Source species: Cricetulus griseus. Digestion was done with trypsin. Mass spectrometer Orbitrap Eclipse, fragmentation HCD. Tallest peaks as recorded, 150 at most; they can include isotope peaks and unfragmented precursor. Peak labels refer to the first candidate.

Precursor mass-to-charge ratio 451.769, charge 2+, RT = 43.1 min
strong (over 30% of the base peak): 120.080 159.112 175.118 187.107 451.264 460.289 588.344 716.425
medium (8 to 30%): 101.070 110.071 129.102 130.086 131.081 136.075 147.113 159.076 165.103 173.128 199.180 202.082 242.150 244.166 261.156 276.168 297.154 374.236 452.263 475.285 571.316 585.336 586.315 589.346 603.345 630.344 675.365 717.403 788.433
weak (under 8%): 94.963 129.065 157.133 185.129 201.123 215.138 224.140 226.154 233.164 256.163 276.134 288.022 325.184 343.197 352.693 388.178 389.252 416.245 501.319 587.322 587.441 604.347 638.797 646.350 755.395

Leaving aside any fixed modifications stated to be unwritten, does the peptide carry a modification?
No modification to report.

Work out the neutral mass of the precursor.
901.523 Da; that is (m/z − 1.00728) times 2.

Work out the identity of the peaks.
147.11,y1+ +K
261.16,y2+ +N
374.24,y3+ +I
475.29,y4+ +T
603.35,y5+ +Q
716.43,y6+ +L
187.11,b2+ +SV
129.10,y1-H2O+
130.09,y1-NH3+
585.34,y5-H2O+
586.32,y5-NH3+
159.11,a2+
325.18,LQT-H2O internal
343.20,LQT internal
101.07,imm Q
587.32,y5-NH3+ M+1
604.35,y5+ M+1

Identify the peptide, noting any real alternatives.
SVLQTINK
Match probability: 99%
Probable second peptide in the scan: GGSLQALTR (2+), giving y1+ 175.12, b3+ 202.08, y2+ 276.17, y3+ 389.25, y4+ 460.29, y5+ 588.34